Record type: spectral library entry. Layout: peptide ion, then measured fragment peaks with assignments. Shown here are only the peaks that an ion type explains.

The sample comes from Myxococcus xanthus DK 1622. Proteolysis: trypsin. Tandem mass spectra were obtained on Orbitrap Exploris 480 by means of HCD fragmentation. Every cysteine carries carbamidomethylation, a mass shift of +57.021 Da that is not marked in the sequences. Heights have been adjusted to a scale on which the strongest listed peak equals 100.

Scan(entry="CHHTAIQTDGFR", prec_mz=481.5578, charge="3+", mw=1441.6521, productMz=[259.600,268.605,295.118,298.098,304.125,353.169,379.210,424.694,435.154,475.558,475.886,476.220,494.236,518.192,589.229,595.284,607.237,705.332,706.319,720.324,723.338], ab=[11,21,13,16,44,12,75,10,14,10,10,12,36,10,39,100,68,22,44,35,55], ion=["b4-18^2","b4^2","b5-18^2","b2","b5^2","y6-18^2","y3","b7^2","b3","precursor-18^3","precursor-17^3","y4-18","y4","b4-18","b5-18","y5","b5","y6-18","y6-17","b6","y6"])
Match confidence: 99%

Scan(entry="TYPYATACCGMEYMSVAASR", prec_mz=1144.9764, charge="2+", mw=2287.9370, productMz=[261.124,262.154,265.121,332.161,333.194,344.164,362.171,404.226,433.208,503.294,504.247,525.235,578.265,590.329,596.268,664.280,679.307,697.313,721.365,750.349,884.425,964.398,1003.919,1012.925,1136.480,1201.532,1361.568,1405.522,1521.601,1592.628,1693.684,1764.730,1927.772,2024.858], ab=[26,11,10,36,11,2,6,30,17,8,8,2,9,20,6,6,5,4,12,8,15,2,14,100,6,29,29,2,52,44,49,23,8,11], ion=["int. YP","y2","b2","int. PYA","y3","b3-18","b3","y4","int. PYAT","y5","int. PYATA","b4","b5-18","y6","b5","int. PYATAC","b6-18","b6","y7","b7-18","y8","y17^2","y18-18^2","y18^2","precursor-17^2","y11","y12","b12","y13","y14","y15","y16","y17","y18"])
Match confidence: 99%

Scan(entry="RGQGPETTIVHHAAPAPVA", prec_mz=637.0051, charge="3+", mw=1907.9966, productMz=[266.150,286.176,311.171,454.267,588.812,592.336,625.315,657.343,692.858,728.377,776.905,803.414,812.421,827.408,910.480,1039.558,1176.615], ab=[2,22,7,2,4,2,2,13,19,58,6,2,100,2,2,4,6], ion=["int. PAP","y3","int. AAPA","y5","b11^2","y12^2","b6","b12^2","b13^2","b14^2","b15^2","b16-18^2","b16^2","b8","b18^2","b10","b11"])
Match confidence: 99%